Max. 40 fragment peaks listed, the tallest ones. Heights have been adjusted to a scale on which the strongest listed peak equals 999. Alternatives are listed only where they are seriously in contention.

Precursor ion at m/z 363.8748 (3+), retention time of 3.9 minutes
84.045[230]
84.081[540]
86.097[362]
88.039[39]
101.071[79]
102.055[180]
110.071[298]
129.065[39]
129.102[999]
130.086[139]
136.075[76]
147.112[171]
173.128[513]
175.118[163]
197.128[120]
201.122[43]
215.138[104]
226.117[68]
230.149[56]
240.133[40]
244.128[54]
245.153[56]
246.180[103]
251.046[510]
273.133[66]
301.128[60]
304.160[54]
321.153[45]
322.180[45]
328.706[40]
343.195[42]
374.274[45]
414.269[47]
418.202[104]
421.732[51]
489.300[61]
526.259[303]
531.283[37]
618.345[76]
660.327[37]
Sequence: TKELEDKVK
Confidence in the match: high, 99%
Modifications: none
Elemental formula: C47H84N12O17
Theoretical neutral mass: 1088.6077 Da
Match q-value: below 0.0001
Source protein: Uncharacterized protein (NITMOv2_0954, A0A0K2G8V4)
Order not shown by the fragments: T1-K2, E3-L4
Peak assignments: 147.112 y1, 246.180 y2, 374.274 y3, 489.300 y4, 245.153 y4^2+, 618.345 y5, 230.149 b2, 129.102 y1-H2O, 130.086 y1-NH3, 421.732 y7-H2O^2+, 84.045 imm. E-H2O, 84.081 imm. K-NH3, 86.097 imm. L/I, 88.039 imm. D, 102.055 imm. E

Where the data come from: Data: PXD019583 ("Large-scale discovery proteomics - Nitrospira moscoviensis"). Sample from Nitrospira moscoviensis. Experimental condition: run type: fraction series; strain: M-1; genome: NZ_CP011801.1; material: cells; medium: NOB mineral salts medium with nitrite; setting: membrane bioreactor, steady state; extract: soluble protein fraction, high pH reversed-phase fractionated; fraction: high pH fraction 8. Enzyme used for proteolysis: trypsin. Instrument for these spectra: Q Exactive.